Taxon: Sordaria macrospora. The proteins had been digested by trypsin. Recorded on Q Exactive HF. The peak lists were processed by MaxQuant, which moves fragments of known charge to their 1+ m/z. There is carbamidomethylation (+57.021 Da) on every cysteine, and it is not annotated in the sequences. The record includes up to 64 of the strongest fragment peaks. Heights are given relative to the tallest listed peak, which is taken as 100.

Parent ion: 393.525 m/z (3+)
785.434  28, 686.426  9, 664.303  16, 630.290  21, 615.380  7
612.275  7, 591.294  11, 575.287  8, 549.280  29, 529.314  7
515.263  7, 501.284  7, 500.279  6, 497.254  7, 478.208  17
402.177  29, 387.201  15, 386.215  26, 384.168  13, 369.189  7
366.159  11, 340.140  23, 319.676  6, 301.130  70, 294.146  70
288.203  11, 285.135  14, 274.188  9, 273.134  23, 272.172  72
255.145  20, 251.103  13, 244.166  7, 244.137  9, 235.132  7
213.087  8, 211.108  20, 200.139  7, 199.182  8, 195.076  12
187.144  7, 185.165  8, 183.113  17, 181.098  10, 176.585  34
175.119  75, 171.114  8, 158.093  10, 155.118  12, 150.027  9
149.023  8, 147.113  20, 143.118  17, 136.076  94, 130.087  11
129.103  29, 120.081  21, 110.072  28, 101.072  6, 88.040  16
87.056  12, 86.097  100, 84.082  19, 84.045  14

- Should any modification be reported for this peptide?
  No, nothing to report.

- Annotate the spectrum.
  175.119 is y(1), 272.172 is y(2), 386.215 is y(3), 549.280 is y(4), 664.303 is y(5), 301.130 is b(2), 402.177 is b(3), 515.263 is b(4), 630.290 is b(5), 158.093 is y(1)-NH3, 255.145 is y(2)-NH3, 369.189 is y(3)-NH3, 384.168 is b(3)-H2O, 497.254 is b(4)-H2O, 612.275 is b(5)-H2O, 273.134 is a(2), 86.097 is imm. L/I, 87.056 is imm. N, 88.040 is imm. D, 110.072 is imm. H, 136.076 is imm. Y

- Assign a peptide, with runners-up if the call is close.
  HYTIDYNPR (99%)